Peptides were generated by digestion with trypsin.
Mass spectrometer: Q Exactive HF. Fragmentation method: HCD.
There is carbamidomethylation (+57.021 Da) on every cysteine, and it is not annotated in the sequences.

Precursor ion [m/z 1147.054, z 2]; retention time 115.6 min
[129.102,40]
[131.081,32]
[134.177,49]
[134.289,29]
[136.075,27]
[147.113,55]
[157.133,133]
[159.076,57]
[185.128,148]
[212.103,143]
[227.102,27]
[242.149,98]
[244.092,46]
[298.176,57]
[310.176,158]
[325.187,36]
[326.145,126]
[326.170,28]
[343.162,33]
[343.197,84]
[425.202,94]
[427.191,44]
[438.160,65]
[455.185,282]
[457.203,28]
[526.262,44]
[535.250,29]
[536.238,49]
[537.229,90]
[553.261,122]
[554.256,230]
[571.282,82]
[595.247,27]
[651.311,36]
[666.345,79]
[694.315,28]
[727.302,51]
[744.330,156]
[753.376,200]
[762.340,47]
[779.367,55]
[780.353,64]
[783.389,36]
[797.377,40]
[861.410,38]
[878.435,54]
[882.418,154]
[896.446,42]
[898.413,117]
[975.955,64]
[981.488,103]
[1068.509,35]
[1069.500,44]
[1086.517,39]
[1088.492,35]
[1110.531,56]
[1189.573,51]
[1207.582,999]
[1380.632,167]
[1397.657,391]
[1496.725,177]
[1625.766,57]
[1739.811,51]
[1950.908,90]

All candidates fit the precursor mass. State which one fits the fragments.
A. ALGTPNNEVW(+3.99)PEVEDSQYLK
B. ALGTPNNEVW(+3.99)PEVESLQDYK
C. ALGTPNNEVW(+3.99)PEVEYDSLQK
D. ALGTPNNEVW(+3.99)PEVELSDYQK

Select B (ALGTPNNEVW(+3.99)PEVESLQDYK). Matched b and y ion counts: 18 for A, 22 for B, 18 for C and 19 for D.

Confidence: 90%
Assignments:
m/z 1207.582: y10
m/z 1397.657: y11
m/z 455.185: int PNNE
m/z 554.256: int PNNEV
m/z 753.376: y6
m/z 1496.725: y12
m/z 1380.632: y11-17
m/z 310.176: y2
m/z 744.330: int PNNEVW(+3.99)
m/z 882.418: y7
m/z 185.128: b2
m/z 212.103: int PN
m/z 157.133: a2
m/z 326.145: int PNN
m/z 553.261: y4
m/z 981.488: y8
m/z 242.149: b3
m/z 425.202: y3
m/z 1950.908: y16
m/z 343.197: b4
m/z 666.345: y5
m/z 975.955: y16^2
m/z 780.353: b8-17
m/z 1625.766: y13
m/z 159.076: int GT
m/z 1110.531: y9
m/z 779.367: b8-18
m/z 147.113: y1
m/z 878.435: b9-18
m/z 1189.573: y10-18
m/z 1739.811: y14
m/z 536.238: y4-17
m/z 244.092: int NE
m/z 1069.500: b10-17
m/z 427.191: int TPNN
m/z 896.446: b9
m/z 797.377: b8
m/z 129.102: y1-18
m/z 1086.517: b10
m/z 861.410: y14-18^2
m/z 325.187: b4-18
m/z 651.311: b7-17
m/z 1068.509: b10-18
m/z 343.162: int NEV
m/z 131.081: int GT-28
m/z 535.250: y4-18
m/z 326.170: int PEV
m/z 457.203: int NNEV
m/z 136.075: imm(Y)
m/z 227.102: int PE